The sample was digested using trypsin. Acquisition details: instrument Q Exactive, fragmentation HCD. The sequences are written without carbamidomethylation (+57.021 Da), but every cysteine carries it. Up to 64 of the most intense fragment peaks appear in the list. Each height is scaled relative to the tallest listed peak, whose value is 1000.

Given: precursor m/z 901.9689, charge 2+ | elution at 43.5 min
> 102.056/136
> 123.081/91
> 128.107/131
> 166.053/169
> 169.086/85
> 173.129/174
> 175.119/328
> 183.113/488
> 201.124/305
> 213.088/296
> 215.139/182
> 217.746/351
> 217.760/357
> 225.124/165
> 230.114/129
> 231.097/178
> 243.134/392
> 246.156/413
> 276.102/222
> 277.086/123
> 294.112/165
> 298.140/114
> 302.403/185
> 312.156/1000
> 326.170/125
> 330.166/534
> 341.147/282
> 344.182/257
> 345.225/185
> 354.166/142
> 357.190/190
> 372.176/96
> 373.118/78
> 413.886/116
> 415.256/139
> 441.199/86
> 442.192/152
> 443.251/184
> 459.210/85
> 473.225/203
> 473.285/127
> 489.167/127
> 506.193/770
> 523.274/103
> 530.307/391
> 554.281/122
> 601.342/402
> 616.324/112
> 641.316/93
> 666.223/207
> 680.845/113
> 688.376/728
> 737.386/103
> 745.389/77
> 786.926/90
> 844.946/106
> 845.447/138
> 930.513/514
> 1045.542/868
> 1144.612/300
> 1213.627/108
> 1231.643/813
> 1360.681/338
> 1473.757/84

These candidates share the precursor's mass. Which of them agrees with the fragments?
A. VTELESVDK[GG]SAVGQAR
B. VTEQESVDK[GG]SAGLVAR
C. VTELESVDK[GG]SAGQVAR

The peptide is VTELESVDK[GG]SAGQVAR (C). The counts of b and y ions that match are 18 for A, 7 for B and 20 for C.

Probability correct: 99%
Fragment assignments:
mz,ion
175.119,y1
246.156,y2
345.225,y3
473.285,y4
530.307,y5
601.342,y6
688.376,y7
930.513,y8
1045.542,y9
523.274,y9^2
1144.612,y10
1231.643,y11
616.324,y11^2
1360.681,y12
680.845,y12^2
1473.757,y13
737.386,y13^2
201.124,b2
330.166,b3
443.251,b4
1213.627,y11-18
183.113,b2-18
312.156,b3-18
554.281,b5-18
641.316,b6-18
173.129,a2
415.256,a4
213.088,internal-TE-18
215.139,internal-EL-28
225.124,internal-EL-18
231.097,internal-TE
243.134,internal-EL
326.170,internal-TEL-18
344.182,internal-TEL
354.166,internal-ELE-18
372.176,internal-ELE
459.210,internal-ELES
473.225,internal-TELE
102.056,imm E